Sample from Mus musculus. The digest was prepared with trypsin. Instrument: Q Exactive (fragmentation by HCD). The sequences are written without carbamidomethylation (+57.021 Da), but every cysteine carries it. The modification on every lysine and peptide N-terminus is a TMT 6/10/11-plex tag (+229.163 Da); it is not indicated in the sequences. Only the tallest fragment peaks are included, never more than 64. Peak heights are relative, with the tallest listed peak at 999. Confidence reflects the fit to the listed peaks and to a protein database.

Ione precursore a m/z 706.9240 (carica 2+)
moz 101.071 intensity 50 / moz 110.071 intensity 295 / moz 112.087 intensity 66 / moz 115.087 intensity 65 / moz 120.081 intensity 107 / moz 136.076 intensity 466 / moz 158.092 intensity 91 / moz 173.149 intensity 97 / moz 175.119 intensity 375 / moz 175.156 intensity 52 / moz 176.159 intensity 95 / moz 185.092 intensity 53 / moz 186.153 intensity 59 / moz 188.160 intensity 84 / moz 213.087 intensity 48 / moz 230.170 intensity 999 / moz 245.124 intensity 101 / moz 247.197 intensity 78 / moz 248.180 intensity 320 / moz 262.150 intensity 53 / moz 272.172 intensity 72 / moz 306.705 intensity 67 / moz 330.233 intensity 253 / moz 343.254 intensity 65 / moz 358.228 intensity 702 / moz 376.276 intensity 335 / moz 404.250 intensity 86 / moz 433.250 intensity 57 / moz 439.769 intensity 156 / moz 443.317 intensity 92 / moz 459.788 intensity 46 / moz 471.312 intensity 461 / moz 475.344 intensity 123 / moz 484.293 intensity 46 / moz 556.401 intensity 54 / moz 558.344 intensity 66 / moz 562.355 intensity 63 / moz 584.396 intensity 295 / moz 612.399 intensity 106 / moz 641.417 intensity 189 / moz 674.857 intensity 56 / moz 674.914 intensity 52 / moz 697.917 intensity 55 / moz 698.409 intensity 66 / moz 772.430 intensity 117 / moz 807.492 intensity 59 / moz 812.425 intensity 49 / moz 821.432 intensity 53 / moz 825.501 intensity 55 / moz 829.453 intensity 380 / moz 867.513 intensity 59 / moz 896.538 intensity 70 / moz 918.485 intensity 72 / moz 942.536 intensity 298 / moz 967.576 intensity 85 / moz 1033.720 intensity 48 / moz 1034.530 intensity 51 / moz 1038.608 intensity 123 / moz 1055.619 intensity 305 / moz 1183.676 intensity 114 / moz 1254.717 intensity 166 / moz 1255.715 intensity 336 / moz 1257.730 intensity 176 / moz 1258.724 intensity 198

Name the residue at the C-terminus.
It is arginine (R).

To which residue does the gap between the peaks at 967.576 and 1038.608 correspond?
Measured gap 71.032 versus residue mass 71.037: a match to alanine (A).

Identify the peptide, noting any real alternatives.
QLLGPSAAALSR - almost certain, 99%

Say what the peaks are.
- y1, 175.119
- y2, 262.150
- y8, 772.430
- y9, 829.453
- y10, 942.536
- y11, 1055.619
- b1, 358.228
- b2, 471.312
- b3, 584.396
- b4, 641.417
- b6, 825.501
- b7, 896.538
- b8, 967.576
- b9, 1038.608
- y1-NH3, 158.092
- y2-NH3, 245.124
- y9-NH3, 812.425
- b6-H2O, 807.492
- a1, 330.233
- a2, 443.317
- a3, 556.401
- p-H2O^2, 697.917
- p-NH3^2, 698.409
- PS internal, 185.092
- Imm-Q, 101.071
- Imm-R-NH3, 112.087
- intact tag, 230.170

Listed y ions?
y1, y2, y8, y9, y10 and y11.

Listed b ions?
b1, b2, b3, b4, b6, b7, b8 and b9.

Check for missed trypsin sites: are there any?
Missed sites: 0.

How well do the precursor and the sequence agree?
The error is -1.1 ppm relative to the theoretical m/z of 706.9248.